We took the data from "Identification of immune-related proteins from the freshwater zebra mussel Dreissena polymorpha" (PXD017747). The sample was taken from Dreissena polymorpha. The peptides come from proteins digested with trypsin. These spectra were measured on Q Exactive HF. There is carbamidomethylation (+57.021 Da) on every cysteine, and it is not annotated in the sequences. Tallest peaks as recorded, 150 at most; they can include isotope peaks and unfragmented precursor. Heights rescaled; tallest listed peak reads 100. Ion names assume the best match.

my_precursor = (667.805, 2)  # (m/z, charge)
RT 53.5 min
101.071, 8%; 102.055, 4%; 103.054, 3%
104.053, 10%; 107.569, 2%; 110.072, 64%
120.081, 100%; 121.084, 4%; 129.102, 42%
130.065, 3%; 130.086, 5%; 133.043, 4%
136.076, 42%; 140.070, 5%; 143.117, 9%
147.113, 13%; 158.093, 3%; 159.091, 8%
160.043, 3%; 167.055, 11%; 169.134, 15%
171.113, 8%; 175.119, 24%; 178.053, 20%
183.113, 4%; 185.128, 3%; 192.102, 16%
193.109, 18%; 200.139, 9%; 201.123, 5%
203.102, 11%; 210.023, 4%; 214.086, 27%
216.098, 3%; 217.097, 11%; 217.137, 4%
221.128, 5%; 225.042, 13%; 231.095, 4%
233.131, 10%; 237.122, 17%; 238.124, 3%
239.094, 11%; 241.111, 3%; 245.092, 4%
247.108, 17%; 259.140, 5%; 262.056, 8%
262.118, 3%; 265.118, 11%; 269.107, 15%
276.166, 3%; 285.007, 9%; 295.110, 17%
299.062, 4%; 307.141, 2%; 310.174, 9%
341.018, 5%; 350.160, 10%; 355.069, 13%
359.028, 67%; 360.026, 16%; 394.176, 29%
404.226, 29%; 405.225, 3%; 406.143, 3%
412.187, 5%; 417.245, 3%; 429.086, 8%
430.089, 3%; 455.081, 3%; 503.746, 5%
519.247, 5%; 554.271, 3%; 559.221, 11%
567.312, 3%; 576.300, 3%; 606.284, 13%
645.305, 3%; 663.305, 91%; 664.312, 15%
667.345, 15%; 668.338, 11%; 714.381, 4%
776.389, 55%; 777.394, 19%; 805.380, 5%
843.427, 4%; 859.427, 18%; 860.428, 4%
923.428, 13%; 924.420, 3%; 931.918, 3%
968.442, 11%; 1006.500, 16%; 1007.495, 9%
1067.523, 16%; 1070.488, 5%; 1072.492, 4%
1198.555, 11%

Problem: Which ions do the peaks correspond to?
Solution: 175.119: y(1) +R; 276.166: y(2) +T; 404.226: y(4) +GA; 519.247: y(5) +D; 606.284: y(6) +S; 663.305: y(7) +G; 776.389: y(8) +I; 923.428: y(9) +M(ox); 1070.488: y(10) +F; 265.118: b(2) +YT; 412.187: b(3) +F; 559.221: b(4) +M(ox); 158.093: y(1)-NH3; 259.140: y(2)-NH3; 859.427: y(9)-CH4SO; 1006.500: y(10)-CH4SO; 247.108: b(2)-H2O; 394.176: b(3)-H2O; 237.122: a(2); 143.117: int IG-CO; 171.113: int IG; 295.110: int FM(ox); 104.053: immonium M; 120.081: immonium F; 136.076: immonium Y; 121.084: immonium F isotope; 238.124: a(2) isotope; 664.312: y(7) isotope; 777.394: y(8) isotope; 860.428: y(9)-CH4SO isotope; 1007.495: y(10)-CH4SO isotope

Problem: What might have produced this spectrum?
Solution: YTFM(ox)IGSDGATR 0.99
Likely co-fragmented peptide: FNGGDEFGTVYK (2+, m/z 667.31): 147.113: y(1); 262.118: b(2); 310.174: y(2); 567.312: y(5); 714.381: y(6); 843.427: y(7); 1072.492: y(10)